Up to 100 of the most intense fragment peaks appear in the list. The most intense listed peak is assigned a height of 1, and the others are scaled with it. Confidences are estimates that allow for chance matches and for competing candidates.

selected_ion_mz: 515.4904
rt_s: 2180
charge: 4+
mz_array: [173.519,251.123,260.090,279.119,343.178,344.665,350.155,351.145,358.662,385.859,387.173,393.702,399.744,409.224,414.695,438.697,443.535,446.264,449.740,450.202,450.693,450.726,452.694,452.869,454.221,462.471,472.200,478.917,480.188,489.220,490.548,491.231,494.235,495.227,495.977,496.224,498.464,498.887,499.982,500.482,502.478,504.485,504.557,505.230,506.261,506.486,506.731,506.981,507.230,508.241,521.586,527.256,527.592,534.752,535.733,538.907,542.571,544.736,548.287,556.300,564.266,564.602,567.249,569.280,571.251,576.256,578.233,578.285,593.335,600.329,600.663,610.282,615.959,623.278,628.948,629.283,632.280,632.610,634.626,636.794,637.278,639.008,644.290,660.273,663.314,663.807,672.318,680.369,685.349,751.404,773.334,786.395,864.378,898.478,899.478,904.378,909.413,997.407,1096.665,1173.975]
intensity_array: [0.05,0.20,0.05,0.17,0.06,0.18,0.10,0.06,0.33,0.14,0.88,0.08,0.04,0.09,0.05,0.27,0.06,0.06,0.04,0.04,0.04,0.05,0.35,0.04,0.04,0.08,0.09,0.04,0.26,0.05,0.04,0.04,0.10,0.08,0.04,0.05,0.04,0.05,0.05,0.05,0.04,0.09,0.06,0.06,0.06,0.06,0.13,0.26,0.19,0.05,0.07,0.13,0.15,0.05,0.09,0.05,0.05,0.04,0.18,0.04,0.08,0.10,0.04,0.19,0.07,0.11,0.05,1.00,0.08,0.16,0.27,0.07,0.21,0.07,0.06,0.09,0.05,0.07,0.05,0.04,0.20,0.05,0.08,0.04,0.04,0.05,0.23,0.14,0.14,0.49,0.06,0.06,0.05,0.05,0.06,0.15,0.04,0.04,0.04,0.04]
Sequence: [+27.9949]-GQHEVHGMPSANTHNTWK (0.70)
Precursor neutral mass: 2057.932 Da
Peaks accounted for:
343.18 y5++
351.15 b3
358.66 b6++
385.86 y10+++
387.17 b7++
393.70 y6++
450.73 y7++
452.69 b8++
480.19 b4
494.24 y13+++
504.56 b14+++
527.26 y14+++
527.59 y14+++ 13C
535.73 b10-H2O++
542.57 b15+++
544.74 b10++
548.29 y4
569.28 y10-H2O++
571.25 b11-H2O++
576.26 b16+++
578.29 y10++
615.96 y16+++
637.28 b12++
663.31 y12-H2O++
663.81 y12-NH3++
672.32 y12++
685.35 y5
773.33 b7
786.40 y6
904.38 b8

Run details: The sample was sourced from Homo sapiens. Conditions of this sample: strain: HEK293F; material: purified mGlu3-beta-arrestin1-scFv30 protein complex; genotype: co-expression of FLAG-mGlu3, beta-arrestin1-scFv30 and GRK2; medium: SMM293-TII expression medium; time: 48 h post-transfection; extract: Fe-NTA phosphopeptide enrichment of tryptic digest. Proteins were cut into peptides with trypsin. Fragmentation: CID; instrument: Orbitrap Fusion.